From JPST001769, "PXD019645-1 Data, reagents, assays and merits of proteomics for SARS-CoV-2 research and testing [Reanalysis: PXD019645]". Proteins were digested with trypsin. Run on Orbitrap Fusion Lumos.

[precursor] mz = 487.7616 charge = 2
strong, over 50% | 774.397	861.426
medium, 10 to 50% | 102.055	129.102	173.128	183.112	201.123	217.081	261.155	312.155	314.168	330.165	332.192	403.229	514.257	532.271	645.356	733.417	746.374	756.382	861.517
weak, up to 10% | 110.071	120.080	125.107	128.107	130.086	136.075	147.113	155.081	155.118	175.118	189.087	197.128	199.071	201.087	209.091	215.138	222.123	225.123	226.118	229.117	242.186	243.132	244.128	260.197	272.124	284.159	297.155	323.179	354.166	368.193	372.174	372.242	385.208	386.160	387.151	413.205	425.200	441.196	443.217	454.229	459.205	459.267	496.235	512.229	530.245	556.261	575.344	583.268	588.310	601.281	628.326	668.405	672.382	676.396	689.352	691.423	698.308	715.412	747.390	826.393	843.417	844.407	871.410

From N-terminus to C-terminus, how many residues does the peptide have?
A total of 9 residues.

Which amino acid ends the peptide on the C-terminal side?
Lysine, K.

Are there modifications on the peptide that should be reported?
No.

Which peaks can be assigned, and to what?
y1 +K (147.113), y2 +N (261.155), y3 +A (332.192), y4 +A (403.229), y5 +E (532.271), y6 +L (645.356), y6²⁺ (323.179), y7 +E (774.397), y8 +S (861.426), b2 +LS (201.123), b3 +E (330.165), y1-H2O (129.102), y1-NH3 (130.086), y2-NH3 (244.128), y5-H2O (514.257), y6-NH3 (628.326), y7-H2O (756.382), y8-H2O (843.417), y8-NH3 (844.407), b2-H2O (183.112), b3-H2O (312.155), a2 (173.128), int. SE-CO (189.087), int. SE-H2O (199.071), int. EA (201.087), int. EL-CO (215.138), int. SE (217.081), int. EL-H2O (225.123), int. EL (243.132), int. EAA (272.124), int. LEA (314.168), int. ELE-H2O (354.166), int. ELE (372.174), int. LEAA (385.208), int. SELE (459.205), immonium E (102.055)

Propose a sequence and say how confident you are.
LSELEAANK, firm